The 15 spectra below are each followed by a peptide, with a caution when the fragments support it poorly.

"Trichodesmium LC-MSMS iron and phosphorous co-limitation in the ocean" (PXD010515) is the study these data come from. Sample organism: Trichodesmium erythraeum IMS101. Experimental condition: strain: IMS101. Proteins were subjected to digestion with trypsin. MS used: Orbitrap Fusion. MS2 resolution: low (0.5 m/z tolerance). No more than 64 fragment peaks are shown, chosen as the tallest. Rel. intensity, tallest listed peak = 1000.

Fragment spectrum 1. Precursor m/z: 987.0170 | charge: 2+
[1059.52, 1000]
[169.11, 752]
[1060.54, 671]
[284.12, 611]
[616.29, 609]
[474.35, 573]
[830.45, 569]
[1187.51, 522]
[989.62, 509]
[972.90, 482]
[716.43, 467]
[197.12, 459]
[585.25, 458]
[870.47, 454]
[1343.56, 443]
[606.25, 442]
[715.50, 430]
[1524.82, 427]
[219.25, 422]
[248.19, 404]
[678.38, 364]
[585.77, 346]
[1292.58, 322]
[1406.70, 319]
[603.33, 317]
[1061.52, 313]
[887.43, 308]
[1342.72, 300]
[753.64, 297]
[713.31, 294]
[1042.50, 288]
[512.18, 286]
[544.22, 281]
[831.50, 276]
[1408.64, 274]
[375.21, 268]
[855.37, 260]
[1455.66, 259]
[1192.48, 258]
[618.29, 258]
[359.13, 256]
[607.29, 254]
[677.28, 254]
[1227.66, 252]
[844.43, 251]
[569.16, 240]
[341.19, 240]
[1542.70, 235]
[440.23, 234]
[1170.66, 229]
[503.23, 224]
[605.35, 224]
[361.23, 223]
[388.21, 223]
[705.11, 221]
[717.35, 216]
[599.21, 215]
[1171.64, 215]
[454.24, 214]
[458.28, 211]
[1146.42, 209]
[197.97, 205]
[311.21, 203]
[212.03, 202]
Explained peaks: 248.19 is y2, 361.23 is y3, 474.35 is y4, 603.33 is y5, 716.43 is y6, 830.45 is y8, 618.29 is y11(2+), 1406.70 is y13, 454.24 is b5, 844.43 is y16-H2O(2+), 717.35 is y6 M+1, 831.50 is y8 M+1
Match: GIPVSLN(deam)GQEM(ox)GGIELITK (0.35); else GIPVSLNGQ(deam)EM(ox)GGIELITK (0.20)
The fragments leave the site open.

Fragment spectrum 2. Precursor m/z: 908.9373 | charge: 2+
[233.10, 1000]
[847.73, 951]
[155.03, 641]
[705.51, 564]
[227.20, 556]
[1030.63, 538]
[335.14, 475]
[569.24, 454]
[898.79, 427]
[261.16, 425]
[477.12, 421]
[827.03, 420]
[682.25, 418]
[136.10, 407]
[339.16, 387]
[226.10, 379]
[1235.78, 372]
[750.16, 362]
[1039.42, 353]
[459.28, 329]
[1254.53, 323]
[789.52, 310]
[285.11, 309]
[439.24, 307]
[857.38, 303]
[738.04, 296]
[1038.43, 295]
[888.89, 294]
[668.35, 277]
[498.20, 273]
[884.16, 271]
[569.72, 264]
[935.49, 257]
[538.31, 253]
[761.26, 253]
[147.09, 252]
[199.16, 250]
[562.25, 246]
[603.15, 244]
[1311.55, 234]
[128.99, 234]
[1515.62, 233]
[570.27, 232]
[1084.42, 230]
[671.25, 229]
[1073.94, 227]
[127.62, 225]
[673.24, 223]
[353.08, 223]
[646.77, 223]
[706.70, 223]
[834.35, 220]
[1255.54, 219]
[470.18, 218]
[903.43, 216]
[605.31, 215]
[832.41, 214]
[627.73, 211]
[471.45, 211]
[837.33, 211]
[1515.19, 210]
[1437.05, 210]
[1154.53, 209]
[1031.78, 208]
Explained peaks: 147.09 is y1, 335.14 is y3, 569.24 is y5, 682.25 is y6, 1038.43 is y9, 1254.53 is y11, 627.73 is y11(2+), 155.03 is b2, 562.25 is b5, 128.99 is y1-H2O, 761.26 is b7-NH3, 136.10 is immonium Y, 1255.54 is y11 M+1
Match: GPFPYTDMPQIYASTK isolated at M+1 (0.90)
Chemical formula: C84H122N18O25S; Share of listed intensity explained: 21%; Backbone bonds with an ion: 7 of 15

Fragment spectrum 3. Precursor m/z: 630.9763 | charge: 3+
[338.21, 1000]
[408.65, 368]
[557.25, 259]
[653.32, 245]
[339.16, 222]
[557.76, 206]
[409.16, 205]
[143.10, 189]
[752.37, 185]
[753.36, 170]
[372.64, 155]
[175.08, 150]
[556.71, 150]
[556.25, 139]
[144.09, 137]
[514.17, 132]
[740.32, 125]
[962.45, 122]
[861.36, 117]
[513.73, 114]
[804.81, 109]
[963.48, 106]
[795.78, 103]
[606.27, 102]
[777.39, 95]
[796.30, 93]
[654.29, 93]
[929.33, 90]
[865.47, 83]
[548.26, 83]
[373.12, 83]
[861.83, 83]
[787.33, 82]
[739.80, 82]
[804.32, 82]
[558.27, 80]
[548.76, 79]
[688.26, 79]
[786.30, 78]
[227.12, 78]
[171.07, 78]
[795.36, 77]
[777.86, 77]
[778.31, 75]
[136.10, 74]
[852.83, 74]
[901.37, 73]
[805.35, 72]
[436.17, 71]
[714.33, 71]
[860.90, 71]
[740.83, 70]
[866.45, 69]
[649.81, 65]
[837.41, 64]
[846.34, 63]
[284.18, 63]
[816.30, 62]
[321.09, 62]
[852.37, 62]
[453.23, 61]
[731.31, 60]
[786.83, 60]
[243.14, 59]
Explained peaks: 175.08 is y1, 338.21 is y2, 453.23 is y3, 227.12 is y3(2+), 653.32 is y5, 752.37 is y6, 865.47 is y7, 962.45 is y8, 740.32 is y12(2+), 804.81 is y13(2+), 861.36 is y14(2+), 171.07 is b2, 284.18 is b3, 816.30 is b7, 408.65 is b7(2+), 929.33 is b8, 514.17 is b9(2+), 777.39 is b14(2+), 321.09 is y2-NH3, 436.17 is y3-NH3, 795.36 is y13-H2O(2+), 143.10 is a2, 548.26 is y4-H2O or a5, 136.10 is immonium Y, 654.29 is y5 M+1
Match: GIIEYSDLPLVSIDYR and a calcium ion in place of two protons (+37.947 Da), position not fixed by the fragments (0.90)

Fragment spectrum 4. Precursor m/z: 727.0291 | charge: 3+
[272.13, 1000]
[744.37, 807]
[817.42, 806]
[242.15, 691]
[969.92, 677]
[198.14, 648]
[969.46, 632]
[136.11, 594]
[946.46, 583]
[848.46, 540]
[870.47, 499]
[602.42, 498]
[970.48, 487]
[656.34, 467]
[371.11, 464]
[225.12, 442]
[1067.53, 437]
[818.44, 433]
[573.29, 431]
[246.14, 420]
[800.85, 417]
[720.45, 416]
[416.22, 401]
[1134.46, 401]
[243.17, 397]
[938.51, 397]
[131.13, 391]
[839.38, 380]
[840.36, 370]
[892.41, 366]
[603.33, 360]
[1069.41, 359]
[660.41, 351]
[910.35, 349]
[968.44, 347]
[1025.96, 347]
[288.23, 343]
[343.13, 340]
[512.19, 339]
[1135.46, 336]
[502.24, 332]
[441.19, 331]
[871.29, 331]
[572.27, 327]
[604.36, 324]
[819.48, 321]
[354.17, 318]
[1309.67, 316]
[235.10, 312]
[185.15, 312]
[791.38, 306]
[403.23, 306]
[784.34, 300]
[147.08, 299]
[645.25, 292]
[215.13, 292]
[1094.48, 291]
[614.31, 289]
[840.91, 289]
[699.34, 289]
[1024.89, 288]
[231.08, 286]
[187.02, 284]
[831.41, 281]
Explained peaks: 147.08 is y1, 246.14 is y2, 416.22 is y4, 602.42 is y6, 817.42 is y9, 946.46 is y10, 1309.67 is y13, 784.34 is y15(2+), 840.91 is y16(2+), 969.92 is y18(2+), 242.15 is b2, 371.11 is b3, 870.47 is b7, 1134.46 is b9, 831.41 is y16-H2O(2+), 343.13 is a3, 1024.89 is y19-NH3(2+) or y19-H2O(2+), 818.44 is y9 M+1, 871.29 is b7 M+1, 1135.46 is b9 M+1
Match: LQEELEQLEVEGSAGEGLVK + a sodium ion in place of a proton (+21.982 Da) (site open) (0.90)

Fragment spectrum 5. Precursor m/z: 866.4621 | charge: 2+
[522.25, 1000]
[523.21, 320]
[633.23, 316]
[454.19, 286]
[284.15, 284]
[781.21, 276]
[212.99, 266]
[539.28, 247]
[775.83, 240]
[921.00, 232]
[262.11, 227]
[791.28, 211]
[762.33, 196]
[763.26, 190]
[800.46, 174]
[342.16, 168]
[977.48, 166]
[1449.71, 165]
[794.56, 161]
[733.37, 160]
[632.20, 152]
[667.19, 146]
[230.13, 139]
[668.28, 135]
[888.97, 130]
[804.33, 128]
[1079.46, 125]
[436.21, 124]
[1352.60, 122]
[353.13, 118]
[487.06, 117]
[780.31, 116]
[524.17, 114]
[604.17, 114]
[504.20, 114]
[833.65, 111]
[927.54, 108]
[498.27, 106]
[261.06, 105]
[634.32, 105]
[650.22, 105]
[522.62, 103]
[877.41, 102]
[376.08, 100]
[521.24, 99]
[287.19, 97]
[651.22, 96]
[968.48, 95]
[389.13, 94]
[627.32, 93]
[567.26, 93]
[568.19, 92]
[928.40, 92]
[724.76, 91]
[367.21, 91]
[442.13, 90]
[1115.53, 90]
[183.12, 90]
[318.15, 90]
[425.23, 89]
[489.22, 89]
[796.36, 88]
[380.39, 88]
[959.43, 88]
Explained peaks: 262.11 is y2, 425.23 is y3, 522.25 is y4, 650.22 is y5, 977.48 is y8, 489.22 is y8(2+), 284.15 is b3, 567.26 is b6, 504.20 is y4-H2O, 633.23 is y5-NH3, 353.13 is a4, 539.28 is a6, 634.32 is y5-NH3 M+1
Match: IGIPDASTITIQPYDK (0.99)
Chemical formula: C78H126N18O26; Precursor mass error: +0.3 ppm; Share of listed intensity explained: 30%; Backbone bonds with an ion: 7 of 15; Specificity: one end was not made by the enzyme

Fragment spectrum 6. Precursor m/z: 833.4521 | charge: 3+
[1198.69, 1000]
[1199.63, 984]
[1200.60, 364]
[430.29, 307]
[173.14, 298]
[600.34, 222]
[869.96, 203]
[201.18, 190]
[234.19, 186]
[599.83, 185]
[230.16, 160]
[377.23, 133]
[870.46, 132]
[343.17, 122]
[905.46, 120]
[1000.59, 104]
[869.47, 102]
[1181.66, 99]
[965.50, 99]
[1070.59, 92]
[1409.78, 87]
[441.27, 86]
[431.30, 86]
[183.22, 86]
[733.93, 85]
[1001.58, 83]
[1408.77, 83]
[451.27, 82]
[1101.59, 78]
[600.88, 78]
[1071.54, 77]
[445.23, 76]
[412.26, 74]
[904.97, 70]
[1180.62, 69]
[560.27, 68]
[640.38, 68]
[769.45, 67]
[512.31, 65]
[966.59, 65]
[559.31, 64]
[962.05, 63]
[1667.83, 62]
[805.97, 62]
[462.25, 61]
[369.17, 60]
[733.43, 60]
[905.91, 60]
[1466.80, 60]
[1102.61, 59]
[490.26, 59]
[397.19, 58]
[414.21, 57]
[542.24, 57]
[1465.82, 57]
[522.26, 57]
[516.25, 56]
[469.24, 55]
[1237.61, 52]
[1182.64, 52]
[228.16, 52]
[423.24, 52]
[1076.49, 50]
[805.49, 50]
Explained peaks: 234.19 is y2, 430.29 is y4, 640.38 is y6, 1000.59 is y9, 1101.59 is y10, 1198.69 is y11, 600.34 is y11(2+), 1408.77 is y13, 1465.82 is y14, 805.49 is y16(2+), 869.96 is y18(2+), 905.46 is y19(2+), 201.18 is b2, 462.25 is b4, 412.26 is y4-H2O, 1180.62 is y11-H2O, 1181.66 is y11-NH3, 183.22 is b2-H2O, 559.31 is b5-H2O, 560.27 is b5-NH3, 769.45 is b17-H2O(2+), 173.14 is a2, 431.30 is y4 M+1, 1001.58 is y9 M+1, 1102.61 is y10 M+1, 1182.64 is y11-NH3 M+1, 1409.78 is y13 M+1, 1466.80 is y14 M+1
Match: SLFNN(deam)LAAGGSGPIPTGFRPIPVSK (0.40); else SLFN(deam)NLAAGGSGPIPTGFRPIPVSK (0.10)
The fragments leave the site open.

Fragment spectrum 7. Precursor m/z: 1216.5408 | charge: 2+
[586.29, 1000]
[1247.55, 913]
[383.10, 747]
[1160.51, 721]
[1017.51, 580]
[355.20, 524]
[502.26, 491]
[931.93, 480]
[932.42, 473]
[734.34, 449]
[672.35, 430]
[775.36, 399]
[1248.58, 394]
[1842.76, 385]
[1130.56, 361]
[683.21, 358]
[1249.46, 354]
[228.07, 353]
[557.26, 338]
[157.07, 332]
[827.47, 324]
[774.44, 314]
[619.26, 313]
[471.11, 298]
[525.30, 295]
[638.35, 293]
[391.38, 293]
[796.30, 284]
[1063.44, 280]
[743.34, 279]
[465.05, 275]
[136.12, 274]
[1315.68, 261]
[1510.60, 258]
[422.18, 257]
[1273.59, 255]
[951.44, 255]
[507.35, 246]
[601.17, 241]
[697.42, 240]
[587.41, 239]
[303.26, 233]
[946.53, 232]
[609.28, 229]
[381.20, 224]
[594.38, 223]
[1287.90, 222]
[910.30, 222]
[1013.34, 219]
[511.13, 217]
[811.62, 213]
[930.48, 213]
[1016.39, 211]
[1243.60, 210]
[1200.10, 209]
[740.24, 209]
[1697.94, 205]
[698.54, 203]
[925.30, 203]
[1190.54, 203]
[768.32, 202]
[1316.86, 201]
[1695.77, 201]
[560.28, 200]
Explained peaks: 303.26 is y2, 502.26 is y4, 601.17 is y5, 672.35 is y6, 743.34 is y7, 1016.39 is y9, 1160.51 is y11, 1247.55 is y12, 1695.77 is y15, 157.07 is y1-H2O, 946.53 is y17-H2O(2+), 619.26 is b6-H2O, 609.28 is a6, 1248.58 is y12 M+1
Match: GTDTM(ox)DVWFDSGSSWAAVAQQR isolated at M+1 (0.90)
Chemical formula: C104H151N29O37S; Share of listed intensity explained: 25%; Backbone bonds with an ion: 9 of 21

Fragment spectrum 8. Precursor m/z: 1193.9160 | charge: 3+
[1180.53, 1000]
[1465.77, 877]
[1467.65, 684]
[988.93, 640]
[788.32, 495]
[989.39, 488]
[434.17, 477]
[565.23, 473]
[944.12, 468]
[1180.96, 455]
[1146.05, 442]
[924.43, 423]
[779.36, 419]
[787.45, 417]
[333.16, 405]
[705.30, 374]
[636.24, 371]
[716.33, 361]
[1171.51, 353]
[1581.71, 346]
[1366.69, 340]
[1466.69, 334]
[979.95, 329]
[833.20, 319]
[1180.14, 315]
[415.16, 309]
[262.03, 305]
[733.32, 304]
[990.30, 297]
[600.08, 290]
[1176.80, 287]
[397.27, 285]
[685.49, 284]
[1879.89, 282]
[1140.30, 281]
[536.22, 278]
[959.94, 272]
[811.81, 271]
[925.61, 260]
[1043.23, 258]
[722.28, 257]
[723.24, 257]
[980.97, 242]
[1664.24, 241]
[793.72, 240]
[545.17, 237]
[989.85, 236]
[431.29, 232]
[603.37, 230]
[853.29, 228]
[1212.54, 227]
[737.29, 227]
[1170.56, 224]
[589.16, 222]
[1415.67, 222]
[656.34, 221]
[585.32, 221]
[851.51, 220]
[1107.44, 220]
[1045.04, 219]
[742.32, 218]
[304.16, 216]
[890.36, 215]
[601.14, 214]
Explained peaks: 603.37 is y5, 716.33 is y6, 787.45 is y7, 924.43 is y8, 1465.77 is y14, 733.32 is y14(2+), 1879.89 is y18, 988.93 is y19(2+), 1180.53 is y23(2+), 333.16 is b3, 434.17 is b4, 636.24 is b6, 1107.44 is b11, 585.32 is y5-H2O, 890.36 is b9-NH3, 262.03 is y2 or b2, 925.61 is y8 M+1, 1466.69 is y14 M+1
Match: FNATSDITGVTNPGLDPLADN(deam)GGPTQTHALQNVSR (0.80)

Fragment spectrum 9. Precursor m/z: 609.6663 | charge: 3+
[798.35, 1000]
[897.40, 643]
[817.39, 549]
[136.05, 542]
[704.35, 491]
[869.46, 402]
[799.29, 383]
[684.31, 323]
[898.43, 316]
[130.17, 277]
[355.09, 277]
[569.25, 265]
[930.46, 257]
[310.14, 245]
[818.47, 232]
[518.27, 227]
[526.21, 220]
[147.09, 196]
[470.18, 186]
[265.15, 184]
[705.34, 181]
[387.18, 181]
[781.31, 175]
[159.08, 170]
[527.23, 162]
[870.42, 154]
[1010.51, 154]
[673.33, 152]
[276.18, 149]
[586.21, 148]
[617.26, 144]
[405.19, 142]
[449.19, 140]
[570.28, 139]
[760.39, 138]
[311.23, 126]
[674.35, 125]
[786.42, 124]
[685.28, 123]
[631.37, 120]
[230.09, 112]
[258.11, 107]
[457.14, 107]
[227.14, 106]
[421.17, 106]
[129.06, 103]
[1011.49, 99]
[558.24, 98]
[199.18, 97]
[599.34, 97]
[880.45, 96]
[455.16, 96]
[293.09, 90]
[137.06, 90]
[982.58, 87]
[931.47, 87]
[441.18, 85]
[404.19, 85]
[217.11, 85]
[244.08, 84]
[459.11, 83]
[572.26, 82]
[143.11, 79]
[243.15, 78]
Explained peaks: 147.09 is y1, 276.18 is y2, 405.19 is y3, 518.27 is y4, 617.26 is y5, 704.35 is y6, 817.39 is y7, 930.46 is y8, 572.26 is y10(2+), 244.08 is b2, 470.18 is b4, 569.25 is b5, 684.31 is b6, 798.35 is b7, 897.40 is b8, 449.19 is b8(2+), 1010.51 is b9, 129.06 is y1-H2O, 258.11 is y2-H2O, 387.18 is y3-H2O, 599.34 is y5-H2O, 781.31 is b7-NH3, 685.28 is b6 M+1, 705.34 is y6 M+1, 799.29 is b7 M+1, 818.47 is y7 M+1, 898.43 is b8 M+1, 931.47 is y8 M+1, 1011.49 is b9 M+1
Match: SRPEVN(deam)NVLLSVLEEK (0.95)
Chemical formula: C79H135N21O28; Precursor mass error: -0.8 ppm; Share of listed intensity explained: 57%; Backbone bonds with an ion: 13 of 15

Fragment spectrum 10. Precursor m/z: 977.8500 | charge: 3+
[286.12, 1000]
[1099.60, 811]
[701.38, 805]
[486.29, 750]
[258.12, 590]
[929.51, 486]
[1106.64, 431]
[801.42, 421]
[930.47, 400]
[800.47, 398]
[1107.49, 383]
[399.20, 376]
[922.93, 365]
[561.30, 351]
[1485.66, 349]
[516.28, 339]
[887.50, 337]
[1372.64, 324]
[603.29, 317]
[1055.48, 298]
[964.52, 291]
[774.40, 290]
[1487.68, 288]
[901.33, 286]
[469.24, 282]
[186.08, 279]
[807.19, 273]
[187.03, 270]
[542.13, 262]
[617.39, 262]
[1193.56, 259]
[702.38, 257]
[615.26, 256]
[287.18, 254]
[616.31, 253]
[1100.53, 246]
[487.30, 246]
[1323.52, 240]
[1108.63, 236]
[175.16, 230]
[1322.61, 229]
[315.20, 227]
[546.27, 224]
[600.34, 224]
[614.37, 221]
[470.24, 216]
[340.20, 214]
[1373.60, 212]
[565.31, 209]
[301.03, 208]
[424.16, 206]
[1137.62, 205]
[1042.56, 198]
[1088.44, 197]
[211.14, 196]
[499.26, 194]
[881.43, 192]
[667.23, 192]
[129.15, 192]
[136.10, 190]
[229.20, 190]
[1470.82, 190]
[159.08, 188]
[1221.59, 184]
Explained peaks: 175.16 is y1, 486.29 is y4, 614.37 is y5, 701.38 is y6, 800.47 is y7, 929.51 is y8, 1042.56 is y9, 1099.60 is y10, 1372.64 is y13, 1485.66 is y14, 881.43 is y16(2+), 1193.56 is y22(2+), 1323.52 is y24(2+), 286.12 is b2, 399.20 is b3, 546.27 is b4, 774.40 is b6, 469.24 is y4-NH3, 1106.64 is b20-H2O(2+), 258.12 is a2, 617.39 is a5, 159.08 is immonium W, 487.30 is y4 M+1, 702.38 is y6 M+1, 1100.53 is y10 M+1, 1373.60 is y13 M+1
Match: VWIFVEGKPLEM(ox)LGSEGLEVSQPITR isolated at M+1 (0.99)
Chemical formula: C133H212N32O40S; Share of listed intensity explained: 50%; Backbone bonds with an ion: 15 of 25

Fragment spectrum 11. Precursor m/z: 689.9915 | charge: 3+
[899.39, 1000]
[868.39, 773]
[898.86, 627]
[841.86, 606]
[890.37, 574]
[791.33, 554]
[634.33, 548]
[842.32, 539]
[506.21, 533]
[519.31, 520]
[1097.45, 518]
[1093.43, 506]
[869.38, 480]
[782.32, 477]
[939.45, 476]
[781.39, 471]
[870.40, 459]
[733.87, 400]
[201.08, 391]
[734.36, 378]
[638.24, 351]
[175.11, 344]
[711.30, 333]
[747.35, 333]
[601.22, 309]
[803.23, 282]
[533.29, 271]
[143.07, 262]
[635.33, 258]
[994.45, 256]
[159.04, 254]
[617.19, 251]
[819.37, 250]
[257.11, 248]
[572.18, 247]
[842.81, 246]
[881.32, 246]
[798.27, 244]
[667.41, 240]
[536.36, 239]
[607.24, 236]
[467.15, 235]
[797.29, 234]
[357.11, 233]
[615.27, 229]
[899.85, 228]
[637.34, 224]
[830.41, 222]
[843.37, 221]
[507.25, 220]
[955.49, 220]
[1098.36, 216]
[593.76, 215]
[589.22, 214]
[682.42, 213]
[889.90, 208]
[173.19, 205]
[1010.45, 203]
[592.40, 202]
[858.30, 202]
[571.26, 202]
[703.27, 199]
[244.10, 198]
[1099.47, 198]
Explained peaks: 175.11 is y1, 506.21 is y4, 634.33 is y5, 781.39 is y6, 868.39 is y7, 939.45 is y8, 1010.45 is y9, 1097.45 is y10, 791.33 is y14(2+), 841.86 is y15(2+), 899.39 is y16(2+), 955.49 is y17(2+), 159.04 is b2, 711.30 is b7, 858.30 is b8, 601.22 is b12(2+), 782.32 is b15(2+), 889.90 is y16-H2O(2+), 607.24 is b6-NH3, 244.10 is a3 or b5(2+), 507.25 is y4 M+1, 635.33 is y5 M+1, 869.38 is y7 M+1, 1098.36 is y10 M+1
Match: ASLNTDSFISAASFQETTR with a sodium ion in place of a proton (+21.982 Da); the site is not settled (0.90)

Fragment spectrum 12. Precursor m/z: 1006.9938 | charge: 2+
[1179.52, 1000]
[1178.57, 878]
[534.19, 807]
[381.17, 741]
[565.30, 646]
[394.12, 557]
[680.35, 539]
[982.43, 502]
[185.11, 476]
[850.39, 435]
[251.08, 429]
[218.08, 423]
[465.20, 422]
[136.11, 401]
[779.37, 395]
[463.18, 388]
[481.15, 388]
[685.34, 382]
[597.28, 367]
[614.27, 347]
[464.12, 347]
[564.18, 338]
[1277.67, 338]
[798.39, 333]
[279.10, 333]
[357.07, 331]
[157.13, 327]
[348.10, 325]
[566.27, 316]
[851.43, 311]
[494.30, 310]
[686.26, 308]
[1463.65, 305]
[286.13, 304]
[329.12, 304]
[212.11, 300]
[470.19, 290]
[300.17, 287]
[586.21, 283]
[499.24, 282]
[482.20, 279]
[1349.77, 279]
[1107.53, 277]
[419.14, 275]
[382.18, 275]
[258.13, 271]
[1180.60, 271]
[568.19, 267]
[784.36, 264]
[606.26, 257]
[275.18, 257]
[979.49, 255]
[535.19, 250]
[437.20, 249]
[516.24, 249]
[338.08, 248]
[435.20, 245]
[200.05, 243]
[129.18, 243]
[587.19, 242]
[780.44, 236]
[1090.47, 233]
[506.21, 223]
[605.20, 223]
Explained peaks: 218.08 is y2, 381.17 is y3, 494.30 is y4, 565.30 is y5, 680.35 is y6, 779.37 is y7, 850.39 is y8, 979.49 is y9, 1107.53 is y10, 1178.57 is y11, 1277.67 is y12, 1463.65 is y14, 185.11 is b2, 200.05 is y2-H2O, 1090.47 is y10-NH3, 157.13 is a2, 136.11 is immonium Y, 382.18 is y3 M+1, 566.27 is y5 M+1, 780.44 is y7 M+1
Match: LASN(deam)YDAVAQEAVDAIYAK (0.98)
Chemical formula: C89H137N21O32; Precursor mass error: -0.4 ppm; Share of listed intensity explained: 35%; Backbone bonds with an ion: 13 of 18

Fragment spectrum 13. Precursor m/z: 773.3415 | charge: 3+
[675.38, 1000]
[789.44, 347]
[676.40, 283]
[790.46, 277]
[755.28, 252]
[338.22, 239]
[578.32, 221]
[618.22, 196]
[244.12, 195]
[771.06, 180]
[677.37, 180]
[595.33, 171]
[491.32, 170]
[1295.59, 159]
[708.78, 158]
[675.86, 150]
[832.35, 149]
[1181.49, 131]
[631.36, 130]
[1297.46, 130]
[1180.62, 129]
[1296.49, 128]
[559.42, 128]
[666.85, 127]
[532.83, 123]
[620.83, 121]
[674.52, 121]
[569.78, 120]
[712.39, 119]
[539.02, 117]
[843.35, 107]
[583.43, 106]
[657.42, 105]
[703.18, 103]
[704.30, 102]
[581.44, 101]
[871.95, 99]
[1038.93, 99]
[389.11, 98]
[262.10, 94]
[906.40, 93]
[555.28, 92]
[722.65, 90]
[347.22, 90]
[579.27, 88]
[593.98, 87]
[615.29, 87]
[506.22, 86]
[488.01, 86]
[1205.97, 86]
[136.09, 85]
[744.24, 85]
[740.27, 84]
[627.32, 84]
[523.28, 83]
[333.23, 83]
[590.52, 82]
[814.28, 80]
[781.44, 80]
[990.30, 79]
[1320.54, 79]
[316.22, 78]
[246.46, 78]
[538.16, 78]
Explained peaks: 333.23 is y3, 491.32 is y5, 246.46 is y5(2+), 578.32 is y6, 675.38 is y7, 338.22 is y7(2+), 789.44 is y8, 1180.62 is y12, 1295.59 is y13, 712.39 is y14(2+), 244.12 is b2, 618.22 is b5, 569.78 is b9(2+), 316.22 is y3-NH3, 136.09 is immonium Y, 579.27 is y6 M+1, 1296.49 is y13 M+1
Match: NEM(ox)NINYKN(deam)GNGYNPSGTTGR (0.55); else NEM(ox)NINYKNGN(deam)GYNPSGTTGR (0.30); else NEM(ox)NINYKNGNGYN(deam)PSGTTGR (0.05)
The fragments leave the site open.

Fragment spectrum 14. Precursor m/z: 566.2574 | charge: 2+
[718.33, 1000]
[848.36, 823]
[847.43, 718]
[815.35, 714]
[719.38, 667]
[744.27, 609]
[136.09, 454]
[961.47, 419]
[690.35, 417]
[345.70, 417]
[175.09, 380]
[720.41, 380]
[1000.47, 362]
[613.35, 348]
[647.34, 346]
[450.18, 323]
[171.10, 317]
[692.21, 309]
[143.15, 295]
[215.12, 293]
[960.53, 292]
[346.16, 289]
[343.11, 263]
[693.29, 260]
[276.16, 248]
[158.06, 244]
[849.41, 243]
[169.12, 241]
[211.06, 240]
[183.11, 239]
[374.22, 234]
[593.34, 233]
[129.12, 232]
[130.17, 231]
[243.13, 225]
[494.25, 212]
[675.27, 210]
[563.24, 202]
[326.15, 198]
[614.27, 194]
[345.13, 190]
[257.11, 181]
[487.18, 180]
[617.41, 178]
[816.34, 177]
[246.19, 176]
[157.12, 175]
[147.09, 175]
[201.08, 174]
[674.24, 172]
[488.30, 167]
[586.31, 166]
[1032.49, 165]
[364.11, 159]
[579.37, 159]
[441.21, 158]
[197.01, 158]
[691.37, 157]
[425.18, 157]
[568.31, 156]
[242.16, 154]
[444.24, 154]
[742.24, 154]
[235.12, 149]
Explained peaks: 175.09 is y1, 450.18 is y3, 613.35 is y4, 744.27 is y5, 815.35 is y6, 1000.47 is y8, 157.12 is y1-H2O, 158.06 is y1-NH3, 171.10 is b2-H2O, 136.09 is immonium Y, 816.34 is y6 M+1
Match: MGQAMYFQR (0.99)
Chemical formula: C49H74N14O13S2; Precursor mass error: +0.1 ppm; Share of listed intensity explained: 22%; Backbone bonds with an ion: 6 of 8; Specificity: one end was not made by the enzyme

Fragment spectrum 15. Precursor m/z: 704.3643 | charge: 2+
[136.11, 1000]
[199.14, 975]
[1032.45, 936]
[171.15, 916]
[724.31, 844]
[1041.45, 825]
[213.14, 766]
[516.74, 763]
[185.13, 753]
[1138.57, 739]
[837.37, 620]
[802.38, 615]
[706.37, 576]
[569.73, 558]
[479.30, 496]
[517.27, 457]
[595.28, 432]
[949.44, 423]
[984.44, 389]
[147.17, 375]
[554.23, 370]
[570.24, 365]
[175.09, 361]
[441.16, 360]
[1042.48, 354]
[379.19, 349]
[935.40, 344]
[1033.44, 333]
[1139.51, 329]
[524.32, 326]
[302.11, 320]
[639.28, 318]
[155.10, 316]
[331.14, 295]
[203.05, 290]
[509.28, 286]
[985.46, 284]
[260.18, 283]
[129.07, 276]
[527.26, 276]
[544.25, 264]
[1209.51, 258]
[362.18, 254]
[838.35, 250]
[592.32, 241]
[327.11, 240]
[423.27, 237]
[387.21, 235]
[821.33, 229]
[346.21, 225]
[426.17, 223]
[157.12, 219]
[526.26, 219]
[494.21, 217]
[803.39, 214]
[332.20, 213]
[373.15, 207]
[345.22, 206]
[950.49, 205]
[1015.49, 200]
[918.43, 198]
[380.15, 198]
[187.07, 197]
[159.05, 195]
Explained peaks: 147.17 is y1, 379.19 is y3, 494.21 is y4, 595.28 is y5, 724.31 is y6, 837.37 is y7, 984.44 is y8, 1041.45 is y9, 1138.57 is y10, 569.73 is y10(2+), 1209.51 is y11, 199.14 is b2, 129.07 is y1-H2O, 362.18 is y3-NH3, 171.15 is a2, 838.35 is y7 M+1, 985.46 is y8 M+1, 1042.48 is y9 M+1, 1139.51 is y10 M+1
Match: VVAPGFIETDMTK (0.99)
Chemical formula: C63H102N14O20S; Precursor mass error: +1.8 ppm; Share of listed intensity explained: 37%; Backbone bonds with an ion: 10 of 12; Specificity: one end was not made by the enzyme